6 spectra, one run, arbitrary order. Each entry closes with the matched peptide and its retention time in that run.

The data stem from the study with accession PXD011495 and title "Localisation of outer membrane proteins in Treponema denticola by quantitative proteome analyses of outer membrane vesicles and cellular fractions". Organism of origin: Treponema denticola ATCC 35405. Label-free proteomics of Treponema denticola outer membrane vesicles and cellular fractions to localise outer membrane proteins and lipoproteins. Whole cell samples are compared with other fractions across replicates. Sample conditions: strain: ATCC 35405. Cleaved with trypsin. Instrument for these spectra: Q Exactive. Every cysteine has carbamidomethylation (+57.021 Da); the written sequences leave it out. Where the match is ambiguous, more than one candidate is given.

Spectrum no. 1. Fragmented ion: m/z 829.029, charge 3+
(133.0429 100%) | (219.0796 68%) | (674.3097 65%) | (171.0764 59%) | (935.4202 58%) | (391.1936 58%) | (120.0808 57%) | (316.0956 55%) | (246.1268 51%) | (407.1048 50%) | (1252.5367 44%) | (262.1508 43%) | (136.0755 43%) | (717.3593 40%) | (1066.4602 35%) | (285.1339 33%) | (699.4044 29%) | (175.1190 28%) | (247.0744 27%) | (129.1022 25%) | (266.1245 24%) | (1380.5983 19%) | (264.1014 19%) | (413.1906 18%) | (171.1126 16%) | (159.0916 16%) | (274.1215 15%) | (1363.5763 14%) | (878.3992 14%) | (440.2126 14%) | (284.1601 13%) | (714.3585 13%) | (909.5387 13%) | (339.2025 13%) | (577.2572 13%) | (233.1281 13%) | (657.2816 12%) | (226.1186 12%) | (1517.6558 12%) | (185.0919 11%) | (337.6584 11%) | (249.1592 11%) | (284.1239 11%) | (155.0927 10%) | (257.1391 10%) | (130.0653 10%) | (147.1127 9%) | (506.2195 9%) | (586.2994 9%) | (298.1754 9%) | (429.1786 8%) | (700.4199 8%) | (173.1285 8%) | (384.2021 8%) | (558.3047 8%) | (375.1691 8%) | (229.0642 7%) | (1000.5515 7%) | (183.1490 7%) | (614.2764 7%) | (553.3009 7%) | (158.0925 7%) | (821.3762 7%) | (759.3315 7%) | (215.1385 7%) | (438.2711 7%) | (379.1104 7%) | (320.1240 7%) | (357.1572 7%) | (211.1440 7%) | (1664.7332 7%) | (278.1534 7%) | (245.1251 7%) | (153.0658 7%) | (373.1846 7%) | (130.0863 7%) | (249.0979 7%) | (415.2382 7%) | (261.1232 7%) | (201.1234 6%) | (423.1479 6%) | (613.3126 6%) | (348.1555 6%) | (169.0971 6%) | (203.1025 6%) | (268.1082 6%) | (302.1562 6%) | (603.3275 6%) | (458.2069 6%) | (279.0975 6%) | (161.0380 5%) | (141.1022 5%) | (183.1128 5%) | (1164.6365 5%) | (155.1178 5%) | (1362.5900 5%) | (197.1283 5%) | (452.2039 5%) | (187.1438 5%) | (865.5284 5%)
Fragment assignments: 175.12 = y1, 262.15 = y2, 391.19 = y3, 506.22 = y4, 577.26 = y5, 674.31 = y6, 337.66 = y6(2+), 821.38 = y7, 878.40 = y8, 935.42 = y9, 1066.46 = y10, 1252.54 = y11, 1380.60 = y12, 1517.66 = y13, 759.33 = y13(2+), 247.07 = b2, 407.10 = b3, 158.09 = y1-17, 245.13 = y2-17, 373.18 = y3-18, 657.28 = y6-17, 1362.59 = y12-18, 1363.58 = y12-17, 229.06 = b2-18, 219.08 = a2, 379.11 = a3, 141.10 = internal PA-28, 169.10 = internal PA, 173.13 = internal TV-28, 183.11 = internal TV-18, 185.09 = internal TT-18, 187.14 = internal IT-28, 197.13 = internal IT-18, 201.12 = internal TV, 203.10 = internal TT, 215.14 = internal IT, 246.13 = internal CI-28, 257.14 = internal FH-28, 266.12 = internal HQ, 274.12 = internal CI, 284.12 = internal PAD, 285.13 = internal FH, 357.16 = internal CIT-18, 375.17 = internal CIT, 384.20 = internal VFH, 413.19 = internal FHQ, 452.20 = internal HQW, 120.08 = imm F, 133.04 = imm C(cam), 159.09 = imm W
Sequences that fit:
  DMCITTVFHQWMGGFPADESR | 99%
RT: 79.1 min

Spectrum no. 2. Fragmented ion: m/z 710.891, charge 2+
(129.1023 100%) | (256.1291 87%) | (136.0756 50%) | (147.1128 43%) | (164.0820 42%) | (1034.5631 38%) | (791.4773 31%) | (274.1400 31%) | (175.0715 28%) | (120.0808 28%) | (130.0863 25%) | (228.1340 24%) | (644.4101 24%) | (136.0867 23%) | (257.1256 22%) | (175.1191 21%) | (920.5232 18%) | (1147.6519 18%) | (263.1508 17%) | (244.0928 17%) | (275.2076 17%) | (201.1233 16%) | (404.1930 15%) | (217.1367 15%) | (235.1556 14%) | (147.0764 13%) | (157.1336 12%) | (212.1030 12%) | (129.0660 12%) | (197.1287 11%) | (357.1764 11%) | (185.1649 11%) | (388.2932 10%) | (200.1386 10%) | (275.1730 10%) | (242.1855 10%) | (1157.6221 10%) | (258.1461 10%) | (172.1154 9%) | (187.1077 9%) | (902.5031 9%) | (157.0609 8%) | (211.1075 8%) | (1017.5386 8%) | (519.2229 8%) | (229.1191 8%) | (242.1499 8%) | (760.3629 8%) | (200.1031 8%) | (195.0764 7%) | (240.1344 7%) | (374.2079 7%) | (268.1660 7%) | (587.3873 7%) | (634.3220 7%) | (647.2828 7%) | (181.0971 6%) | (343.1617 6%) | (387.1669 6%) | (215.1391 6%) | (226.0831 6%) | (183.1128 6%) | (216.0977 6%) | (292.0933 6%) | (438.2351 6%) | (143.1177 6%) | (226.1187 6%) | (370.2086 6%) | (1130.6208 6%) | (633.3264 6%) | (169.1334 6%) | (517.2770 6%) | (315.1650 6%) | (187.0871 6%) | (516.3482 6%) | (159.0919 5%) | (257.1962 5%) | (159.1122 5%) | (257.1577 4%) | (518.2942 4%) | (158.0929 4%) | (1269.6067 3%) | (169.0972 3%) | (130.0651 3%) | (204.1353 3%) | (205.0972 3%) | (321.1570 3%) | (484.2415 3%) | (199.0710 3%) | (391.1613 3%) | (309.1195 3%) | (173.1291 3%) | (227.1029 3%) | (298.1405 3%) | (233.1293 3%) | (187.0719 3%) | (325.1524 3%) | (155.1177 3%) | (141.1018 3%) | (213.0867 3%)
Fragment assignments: 147.11 = y1, 275.21 = y2, 388.29 = y3, 516.35 = y4, 587.39 = y5, 644.41 = y6, 791.48 = y7, 920.52 = y8, 1034.56 = y9, 1147.65 = y10, 175.07 = b2, 274.14 = b3, 129.10 = y1-18, 130.09 = y1-17, 257.20 = y2-18, 902.50 = y8-18, 1017.54 = y9-17, 1130.62 = y10-17, 157.06 = b2-18, 256.13 = b3-18, 484.24 = b5-17, 147.08 = a2, 257.13 = internal GAQ, 357.18 = internal LNE, 370.21 = internal GAQI, 391.16 = internal NEF, 404.19 = internal FGAQ, 120.08 = imm F
Sequences that fit:
  SSVLNEFGAQIKK | 99%
RT: 54.0 min

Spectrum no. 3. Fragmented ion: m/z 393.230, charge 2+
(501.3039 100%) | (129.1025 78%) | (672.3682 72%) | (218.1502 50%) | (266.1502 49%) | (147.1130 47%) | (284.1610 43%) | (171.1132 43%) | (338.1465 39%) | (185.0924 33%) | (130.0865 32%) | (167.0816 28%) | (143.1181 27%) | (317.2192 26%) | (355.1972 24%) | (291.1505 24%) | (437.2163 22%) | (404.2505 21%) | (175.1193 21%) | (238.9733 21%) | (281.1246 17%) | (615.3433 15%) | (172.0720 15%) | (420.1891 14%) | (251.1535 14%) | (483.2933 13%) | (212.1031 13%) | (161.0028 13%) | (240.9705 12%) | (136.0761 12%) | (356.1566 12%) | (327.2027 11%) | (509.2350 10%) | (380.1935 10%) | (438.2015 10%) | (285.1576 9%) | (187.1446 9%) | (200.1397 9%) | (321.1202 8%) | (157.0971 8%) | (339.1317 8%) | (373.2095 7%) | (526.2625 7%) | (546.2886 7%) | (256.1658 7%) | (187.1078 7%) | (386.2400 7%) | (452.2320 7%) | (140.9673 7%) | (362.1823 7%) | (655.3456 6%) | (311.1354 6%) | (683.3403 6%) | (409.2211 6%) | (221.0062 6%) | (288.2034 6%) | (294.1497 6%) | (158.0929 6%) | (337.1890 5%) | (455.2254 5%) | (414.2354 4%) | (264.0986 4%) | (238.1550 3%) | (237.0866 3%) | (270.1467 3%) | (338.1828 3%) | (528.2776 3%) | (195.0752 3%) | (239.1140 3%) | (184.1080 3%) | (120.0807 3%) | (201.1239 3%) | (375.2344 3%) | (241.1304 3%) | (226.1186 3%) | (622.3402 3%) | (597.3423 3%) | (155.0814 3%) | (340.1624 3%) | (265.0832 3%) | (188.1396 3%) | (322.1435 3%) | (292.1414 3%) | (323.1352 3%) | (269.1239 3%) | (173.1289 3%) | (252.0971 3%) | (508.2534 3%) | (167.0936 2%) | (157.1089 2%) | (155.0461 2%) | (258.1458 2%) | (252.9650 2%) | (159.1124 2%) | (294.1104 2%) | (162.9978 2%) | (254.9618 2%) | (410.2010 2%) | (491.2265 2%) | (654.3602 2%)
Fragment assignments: 147.11 = y1, 218.15 = y2, 317.22 = y3, 404.25 = y4, 501.30 = y5, 251.15 = y5(2+), 615.34 = y6, 672.37 = y7, 171.11 = b2, 285.16 = b3, 129.10 = y1-18, 130.09 = y1-17, 200.14 = y2-18, 201.12 = y2-17, 386.24 = y4-18, 483.29 = y5-18, 597.34 = y6-18, 654.36 = y7-18, 655.35 = y7-17, 143.12 = a2, 258.15 = internal SVA, 266.15 = internal PSV-18, 269.12 = internal GNP, 284.16 = internal PSV, 355.20 = internal PSVA, 356.16 = internal GNPS
Sequences that fit:
  IGNPSVAK | 99%
RT: 23.4 min

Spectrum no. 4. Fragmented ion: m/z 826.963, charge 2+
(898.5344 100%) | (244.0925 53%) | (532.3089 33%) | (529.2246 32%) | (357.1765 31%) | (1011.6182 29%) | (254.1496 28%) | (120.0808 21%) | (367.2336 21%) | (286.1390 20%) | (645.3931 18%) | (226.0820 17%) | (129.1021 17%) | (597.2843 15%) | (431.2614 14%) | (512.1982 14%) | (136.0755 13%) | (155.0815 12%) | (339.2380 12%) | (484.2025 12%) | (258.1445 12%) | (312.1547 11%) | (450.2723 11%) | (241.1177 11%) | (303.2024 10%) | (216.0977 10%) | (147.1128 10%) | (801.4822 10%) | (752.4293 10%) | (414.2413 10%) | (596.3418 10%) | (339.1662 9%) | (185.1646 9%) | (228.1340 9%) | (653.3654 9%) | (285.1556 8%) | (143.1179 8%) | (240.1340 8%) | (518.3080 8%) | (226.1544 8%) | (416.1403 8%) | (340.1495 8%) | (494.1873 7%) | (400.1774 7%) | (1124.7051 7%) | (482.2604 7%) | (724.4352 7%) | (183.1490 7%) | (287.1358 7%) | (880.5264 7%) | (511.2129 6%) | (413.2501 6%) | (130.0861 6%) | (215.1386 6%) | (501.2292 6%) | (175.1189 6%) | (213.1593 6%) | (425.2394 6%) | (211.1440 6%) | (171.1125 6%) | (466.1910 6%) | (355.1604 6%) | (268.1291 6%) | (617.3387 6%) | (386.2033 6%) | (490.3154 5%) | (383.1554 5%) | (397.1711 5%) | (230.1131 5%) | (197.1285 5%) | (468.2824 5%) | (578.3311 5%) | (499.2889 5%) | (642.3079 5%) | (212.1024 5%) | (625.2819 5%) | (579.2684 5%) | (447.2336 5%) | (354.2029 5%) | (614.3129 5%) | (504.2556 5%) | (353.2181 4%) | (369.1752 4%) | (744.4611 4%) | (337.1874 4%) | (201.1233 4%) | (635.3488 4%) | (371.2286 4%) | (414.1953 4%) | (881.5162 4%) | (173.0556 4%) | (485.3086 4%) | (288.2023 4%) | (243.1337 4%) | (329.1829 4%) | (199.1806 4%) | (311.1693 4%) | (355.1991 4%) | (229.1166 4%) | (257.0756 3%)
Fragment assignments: 147.11 = y1, 303.20 = y3, 431.26 = y4, 532.31 = y5, 645.39 = y6, 744.46 = y7, 801.48 = y8, 898.53 = y9, 1011.62 = y10, 1124.71 = y11, 173.06 = b2, 286.14 = b3, 529.22 = b5, 642.31 = b6, 129.10 = y1-18, 130.09 = y1-17, 413.25 = y4-18, 880.53 = y9-18, 881.52 = y9-17, 268.13 = b3-18, 383.16 = b4-17, 511.21 = b5-18, 512.20 = b5-17, 625.28 = b6-17, 258.14 = a3, 501.23 = a5, 614.31 = a6, 254.15 = internal PGV, 285.16 = internal GIN, 287.14 = internal TQG, 339.17 = internal INE-18, 357.18 = internal INE, 367.23 = internal LPGV, 371.23 = internal GVLT, 386.20 = internal TQGV, 414.20 = internal GINE, 468.28 = internal PGVLT, 596.34 = internal PGVLTQ
Sequences that fit:
  DGINEILPGVLTQGVK | 99%
RT: 78.4 min

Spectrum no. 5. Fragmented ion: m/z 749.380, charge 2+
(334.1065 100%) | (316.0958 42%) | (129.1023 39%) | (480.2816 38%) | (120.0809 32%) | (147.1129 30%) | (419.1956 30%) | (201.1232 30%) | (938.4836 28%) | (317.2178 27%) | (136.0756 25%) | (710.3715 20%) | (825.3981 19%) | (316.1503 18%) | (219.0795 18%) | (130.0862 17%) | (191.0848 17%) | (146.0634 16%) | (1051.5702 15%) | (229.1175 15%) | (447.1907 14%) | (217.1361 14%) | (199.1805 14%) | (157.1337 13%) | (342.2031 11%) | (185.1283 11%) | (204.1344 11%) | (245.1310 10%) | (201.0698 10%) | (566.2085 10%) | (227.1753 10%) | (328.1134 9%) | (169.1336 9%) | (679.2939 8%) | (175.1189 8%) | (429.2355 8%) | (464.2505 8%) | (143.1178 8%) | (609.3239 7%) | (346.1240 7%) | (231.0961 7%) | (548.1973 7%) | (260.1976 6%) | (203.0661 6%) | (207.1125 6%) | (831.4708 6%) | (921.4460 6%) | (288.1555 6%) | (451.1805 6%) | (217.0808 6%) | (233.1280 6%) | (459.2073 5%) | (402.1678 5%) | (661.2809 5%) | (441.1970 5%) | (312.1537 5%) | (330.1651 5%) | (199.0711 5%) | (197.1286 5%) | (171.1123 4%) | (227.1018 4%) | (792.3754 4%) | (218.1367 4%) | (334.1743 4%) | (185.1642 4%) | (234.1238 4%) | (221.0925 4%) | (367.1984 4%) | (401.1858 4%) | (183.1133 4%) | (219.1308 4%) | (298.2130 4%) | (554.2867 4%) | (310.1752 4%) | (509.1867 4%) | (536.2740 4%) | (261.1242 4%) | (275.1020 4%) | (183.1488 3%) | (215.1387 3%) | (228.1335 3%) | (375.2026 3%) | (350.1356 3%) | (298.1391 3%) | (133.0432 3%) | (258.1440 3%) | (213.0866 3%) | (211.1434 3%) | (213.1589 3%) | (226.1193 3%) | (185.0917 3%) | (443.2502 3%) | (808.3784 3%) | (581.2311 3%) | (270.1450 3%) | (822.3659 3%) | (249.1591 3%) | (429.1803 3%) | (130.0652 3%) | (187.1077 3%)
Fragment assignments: 147.11 = y1, 260.20 = y2, 317.22 = y3, 480.28 = y4, 609.32 = y5, 710.37 = y6, 825.40 = y7, 938.48 = y8, 1051.57 = y9, 219.08 = b2, 334.11 = b3, 447.19 = b4, 129.10 = y1-18, 130.09 = y1-17, 808.38 = y7-17, 201.07 = b2-18, 316.10 = b3-18, 429.18 = b4-18, 191.08 = a2, 419.20 = a4, 143.12 = internal GI-28, 171.11 = internal GI, 199.07 = internal DT-18, 199.18 = internal II-28, 201.12 = internal DI-28, 203.07 = internal SD, 213.09 = internal TE-18, 217.08 = internal DT, 221.09 = internal YG, 227.18 = internal II, 229.12 = internal DI, 231.10 = internal TE, 298.14 = internal SDI-18, 312.15 = internal IDT-18, 316.15 = internal SDI, 328.11 = internal DTE-18, 330.17 = internal IDT, 334.17 = internal YGI, 342.20 = internal DII, 346.12 = internal DTE, 350.14 = internal EYG, 429.24 = internal SDII, 443.25 = internal IIDT, 451.18 = internal TEYG, 459.21 = internal IDTE, 509.19 = internal DTEY, 136.08 = imm Y
Sequences that fit:
  MSDIIIDTEYGIK | 99%
RT: 72.4 min

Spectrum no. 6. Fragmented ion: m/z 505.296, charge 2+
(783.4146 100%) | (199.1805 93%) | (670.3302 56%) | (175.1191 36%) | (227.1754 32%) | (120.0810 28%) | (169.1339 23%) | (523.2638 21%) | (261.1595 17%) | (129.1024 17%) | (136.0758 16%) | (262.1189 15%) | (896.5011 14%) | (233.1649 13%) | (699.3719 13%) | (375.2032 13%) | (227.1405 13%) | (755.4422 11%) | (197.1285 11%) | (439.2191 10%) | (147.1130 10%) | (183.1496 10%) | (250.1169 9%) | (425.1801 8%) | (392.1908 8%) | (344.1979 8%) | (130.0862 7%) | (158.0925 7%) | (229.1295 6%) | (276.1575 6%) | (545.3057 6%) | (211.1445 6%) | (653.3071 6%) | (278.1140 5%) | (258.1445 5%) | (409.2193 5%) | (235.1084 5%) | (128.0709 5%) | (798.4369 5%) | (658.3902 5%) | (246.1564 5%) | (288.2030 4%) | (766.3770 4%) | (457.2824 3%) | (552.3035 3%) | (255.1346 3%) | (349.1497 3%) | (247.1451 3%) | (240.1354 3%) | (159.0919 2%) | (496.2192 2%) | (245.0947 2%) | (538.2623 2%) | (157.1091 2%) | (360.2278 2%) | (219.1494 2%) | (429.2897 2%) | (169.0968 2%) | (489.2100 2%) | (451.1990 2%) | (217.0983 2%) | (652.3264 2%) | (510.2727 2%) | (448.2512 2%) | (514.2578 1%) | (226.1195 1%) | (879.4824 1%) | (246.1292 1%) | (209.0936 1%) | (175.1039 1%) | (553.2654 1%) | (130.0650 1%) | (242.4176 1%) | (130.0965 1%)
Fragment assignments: 175.12 = y1, 246.16 = y2, 409.22 = y3, 523.26 = y4, 670.33 = y5, 783.41 = y6, 896.50 = y7, 227.18 = b2, 157.11 = y1-18, 158.09 = y1-17, 229.13 = y2-17, 392.19 = y3-17, 653.31 = y5-17, 199.18 = a2, 233.16 = internal IF-28, 235.11 = internal YA, 250.12 = internal NY-28, 261.16 = internal IF, 262.12 = internal FN, 278.11 = internal NY, 349.15 = internal NYA, 375.20 = internal IFN, 425.18 = internal FNY, 496.22 = internal FNYA, 538.26 = internal IFNY, 120.08 = imm F, 136.08 = imm Y
Sequences that fit:
  IIIFNYAR | 99%
Likely co-fragmented peptide: IPVFLYEK (2+, m/z 504.79): 147.11 = y1, 211.14 = b2, 276.16 = y2, 439.22 = y3, 457.28 = b4, 552.30 = y4, 699.37 = y5, 798.44 = y6
RT: 65.6 min